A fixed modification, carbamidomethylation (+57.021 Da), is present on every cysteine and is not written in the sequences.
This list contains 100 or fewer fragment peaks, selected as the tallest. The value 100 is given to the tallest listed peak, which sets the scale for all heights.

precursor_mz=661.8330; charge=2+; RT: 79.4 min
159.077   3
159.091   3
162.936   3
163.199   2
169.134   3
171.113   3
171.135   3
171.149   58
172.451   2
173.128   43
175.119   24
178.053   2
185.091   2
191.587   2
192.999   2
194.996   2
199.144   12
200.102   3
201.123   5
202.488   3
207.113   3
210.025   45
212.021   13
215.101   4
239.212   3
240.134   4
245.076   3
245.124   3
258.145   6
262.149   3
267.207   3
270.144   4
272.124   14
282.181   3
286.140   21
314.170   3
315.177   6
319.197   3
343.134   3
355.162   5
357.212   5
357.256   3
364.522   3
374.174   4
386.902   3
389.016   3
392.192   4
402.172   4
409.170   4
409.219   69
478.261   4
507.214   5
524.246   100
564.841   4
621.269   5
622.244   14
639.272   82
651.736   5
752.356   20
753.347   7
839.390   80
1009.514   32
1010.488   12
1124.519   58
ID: VVDGLSIN(deam)DFSR
Assignment confidence: 0.99
Runners-up: n/a
Modified residues: deamidation on N8 | Precursor mass error: +0.0 ppm | Share of listed intensity explained: 74% | Backbone bonds with an ion: 9 of 11 | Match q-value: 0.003 | Observed mass: 1321.651 Da | Order not fixed by the main ion series: G4-L5
Fragment ions: y1 +R = 175.119; y2 +S = 262.149; y3 +F = 409.219; y4 +D = 524.246; y5 +N(deam) = 639.272; y6 +I = 752.356; y7 +S = 839.390; y10 +DGL = 1124.519; b2 +VV = 199.144; b3 +D = 314.170; y2-NH3 = 245.124; y3-NH3 = 392.192; y4-NH3 = 507.214; y5-NH3 = 622.244; a2 = 171.149; internal GL = 171.113; internal LS-CO = 173.128; internal LS = 201.123; internal VD = 215.101; internal GLS-H2O = 240.134; internal GLS = 258.145; internal VDG = 272.124; internal DGL = 286.140

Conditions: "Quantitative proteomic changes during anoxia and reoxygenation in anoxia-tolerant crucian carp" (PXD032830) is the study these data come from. Sample details: organism: Carassius carassius. Digestion was done with trypsin. Which instrument? Q Exactive.